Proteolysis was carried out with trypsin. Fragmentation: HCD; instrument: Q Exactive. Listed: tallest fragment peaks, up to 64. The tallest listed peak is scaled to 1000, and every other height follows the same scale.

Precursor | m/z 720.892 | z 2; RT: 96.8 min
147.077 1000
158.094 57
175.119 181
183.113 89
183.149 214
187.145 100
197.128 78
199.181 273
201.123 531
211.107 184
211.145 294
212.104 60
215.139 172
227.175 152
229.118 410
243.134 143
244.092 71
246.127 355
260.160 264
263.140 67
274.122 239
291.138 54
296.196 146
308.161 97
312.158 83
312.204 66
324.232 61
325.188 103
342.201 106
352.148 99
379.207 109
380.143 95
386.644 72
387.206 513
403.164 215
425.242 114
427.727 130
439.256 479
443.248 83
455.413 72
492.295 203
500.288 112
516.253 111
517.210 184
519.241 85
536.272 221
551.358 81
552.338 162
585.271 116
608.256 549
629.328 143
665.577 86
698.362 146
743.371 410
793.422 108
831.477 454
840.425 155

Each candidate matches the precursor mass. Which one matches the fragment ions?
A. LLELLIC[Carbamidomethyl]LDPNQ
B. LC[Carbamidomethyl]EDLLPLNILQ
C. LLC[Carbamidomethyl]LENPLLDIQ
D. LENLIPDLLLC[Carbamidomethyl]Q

Answer: C, LLC[Carbamidomethyl]LENPLLDIQ.

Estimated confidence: confident
Fragment assignments: 147.077 [y1], 199.181 [a2], 227.175 [b2], 243.134 [y2-NH3], 260.160 [y2], 325.188 [NPL internal], 342.201 [LLD internal], 387.206 [b3], 403.164 [C[Carbamidomethyl]LE internal], 439.256 [PLLD internal], 500.288 [b4], 517.210 [C[Carbamidomethyl]LEN internal], 552.338 [PLLDI internal], 629.328 [b5], 743.371 [b6], 840.425 [b7]